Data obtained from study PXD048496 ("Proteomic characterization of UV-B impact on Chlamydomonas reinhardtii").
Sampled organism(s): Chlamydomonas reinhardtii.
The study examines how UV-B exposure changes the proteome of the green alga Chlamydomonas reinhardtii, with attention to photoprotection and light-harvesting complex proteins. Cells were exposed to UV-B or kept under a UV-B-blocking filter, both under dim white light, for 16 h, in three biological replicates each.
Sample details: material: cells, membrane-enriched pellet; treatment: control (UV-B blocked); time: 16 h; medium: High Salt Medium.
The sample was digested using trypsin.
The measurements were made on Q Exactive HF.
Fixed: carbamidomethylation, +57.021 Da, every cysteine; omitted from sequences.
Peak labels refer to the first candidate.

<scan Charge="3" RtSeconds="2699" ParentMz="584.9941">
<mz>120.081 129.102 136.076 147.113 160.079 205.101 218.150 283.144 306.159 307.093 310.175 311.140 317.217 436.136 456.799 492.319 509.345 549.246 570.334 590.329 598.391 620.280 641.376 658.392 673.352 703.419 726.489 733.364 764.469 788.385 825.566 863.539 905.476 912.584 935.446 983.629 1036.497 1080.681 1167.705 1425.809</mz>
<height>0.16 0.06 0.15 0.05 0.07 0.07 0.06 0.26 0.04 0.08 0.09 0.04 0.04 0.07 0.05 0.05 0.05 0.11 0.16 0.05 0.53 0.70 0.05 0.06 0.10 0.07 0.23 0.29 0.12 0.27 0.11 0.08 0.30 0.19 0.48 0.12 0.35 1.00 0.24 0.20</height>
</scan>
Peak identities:
120.081	F immonium
129.102	y1-H2O
136.076	Y immonium
147.113	y1
218.150	y2
283.144	a2
311.140	b2
317.217	y3
456.799	y9(2+)
492.319	y10(2+)
598.391	y6
726.489	y7
825.566	y8
912.584	y9
983.629	y10
1080.681	y11
1167.705	y12
1425.809	y14-NH3
Proposed sequence: FYQFSPASVKPAIVAK
Posterior probability: 99%
Modifications: none | Formula: C85H129N19O21 | Explained intensity: 49% | Protein match: Eukaryotic translation initiation factor 3 subunit K (CHLRE_12g515650v5, A8JHW7) | Taxon: Chlamydomonas reinhardtii